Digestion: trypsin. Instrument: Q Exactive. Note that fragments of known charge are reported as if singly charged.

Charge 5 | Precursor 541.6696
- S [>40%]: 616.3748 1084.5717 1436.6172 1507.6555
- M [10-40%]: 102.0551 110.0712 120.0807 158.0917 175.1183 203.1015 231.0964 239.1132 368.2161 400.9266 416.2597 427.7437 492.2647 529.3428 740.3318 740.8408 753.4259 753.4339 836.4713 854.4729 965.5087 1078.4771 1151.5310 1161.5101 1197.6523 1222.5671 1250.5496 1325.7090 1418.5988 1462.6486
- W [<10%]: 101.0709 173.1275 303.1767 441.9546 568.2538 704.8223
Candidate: NAQDGISLIQTAEGALTETHSILQR with a calcium ion in place of two protons (+37.947 Da); the site is not settled (probable)
Precursor neutral mass: 2703.312 Da
Marked peaks:
  101.0709 immonium Q
  102.0551 immonium E
  110.0712 immonium H
  158.0917 a2
  175.1183 y1
  203.1015 TE-CO internal
  231.0964 TE internal
  239.1132 TH internal
  303.1767 y2
  368.2161 y6-H2O^2
  416.2597 y3
  427.7437 y7^2
  492.2647 y8^2
  529.3428 y4
  616.3748 y5
  753.4339 y6
  836.4713 y7-H2O
  854.4729 y7
  965.5087 y8-H2O
  1078.4771 b10
  1084.5717 y9
  1161.5101 b11-H2O
  1197.6523 y10
  1325.7090 y12
  1436.6172 b14
  1507.6555 b15